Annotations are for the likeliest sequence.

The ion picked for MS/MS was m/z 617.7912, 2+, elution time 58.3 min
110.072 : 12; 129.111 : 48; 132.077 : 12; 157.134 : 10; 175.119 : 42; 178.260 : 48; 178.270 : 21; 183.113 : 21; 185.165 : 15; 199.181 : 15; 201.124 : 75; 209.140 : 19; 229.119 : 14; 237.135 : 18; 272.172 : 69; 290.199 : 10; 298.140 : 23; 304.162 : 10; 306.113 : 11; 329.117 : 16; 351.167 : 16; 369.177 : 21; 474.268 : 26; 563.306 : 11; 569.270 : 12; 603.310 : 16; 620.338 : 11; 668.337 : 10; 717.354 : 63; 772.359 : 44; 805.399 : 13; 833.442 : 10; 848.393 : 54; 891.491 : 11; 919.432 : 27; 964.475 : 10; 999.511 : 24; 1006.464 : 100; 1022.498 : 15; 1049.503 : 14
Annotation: 175.119 -> y1; 201.124 -> a2; 229.119 -> b2; 298.140 -> b3-H2O; 304.162 -> y2; 369.177 -> b4-H2O; 474.268 -> y4; 603.310 -> y5; 717.354 -> y6; 848.393 -> y7; 919.432 -> y8; 1006.464 -> y9
Top hit: EVSAMNEGIER
How sure: high
Modifications: none | Formula: C49H83N15O20S | Calculated mass: 1233.5660 Da | Error: +1.5 ppm | Taxon: Rhizobium etli | Precursor neutral mass: 1233.568 Da

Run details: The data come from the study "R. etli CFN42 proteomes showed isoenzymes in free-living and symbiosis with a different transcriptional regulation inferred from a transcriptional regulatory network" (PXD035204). Sample from Rhizobium etli CFN 42. The sample: strain: CFN42; material: free-living cells; setting: free-living culture; time: 6 h growth; medium: minimal medium with ammonium chloride and succinate. Protein cleavage by trypsin. Instrument: LTQ; fragmentation: HCD.